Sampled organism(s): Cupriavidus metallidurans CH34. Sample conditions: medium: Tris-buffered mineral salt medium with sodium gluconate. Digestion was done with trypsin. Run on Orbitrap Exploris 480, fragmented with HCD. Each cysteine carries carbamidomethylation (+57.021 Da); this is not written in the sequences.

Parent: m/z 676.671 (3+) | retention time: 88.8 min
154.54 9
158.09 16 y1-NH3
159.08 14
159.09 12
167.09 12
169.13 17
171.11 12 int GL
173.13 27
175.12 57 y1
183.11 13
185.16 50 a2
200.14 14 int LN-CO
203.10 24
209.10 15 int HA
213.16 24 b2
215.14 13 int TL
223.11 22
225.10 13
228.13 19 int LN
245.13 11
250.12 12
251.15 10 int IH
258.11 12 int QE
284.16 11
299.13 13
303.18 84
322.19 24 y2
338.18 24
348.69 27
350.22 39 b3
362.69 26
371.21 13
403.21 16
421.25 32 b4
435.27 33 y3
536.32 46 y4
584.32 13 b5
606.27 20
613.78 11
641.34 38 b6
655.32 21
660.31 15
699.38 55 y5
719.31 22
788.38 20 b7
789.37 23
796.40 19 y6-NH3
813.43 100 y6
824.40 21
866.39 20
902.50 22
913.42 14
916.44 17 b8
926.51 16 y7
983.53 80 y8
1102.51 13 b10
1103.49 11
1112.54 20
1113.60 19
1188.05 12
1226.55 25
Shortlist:
1) VIHAYGM(ox)QEGLNYTLFR (near certain)
PTMs: oxidation on M7
Theoretical neutral mass: 2026.9935 Da
Explained intensity: 54%
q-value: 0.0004
Precursor neutral mass: 2026.991 Da
Stretches of unproven order: V1-I2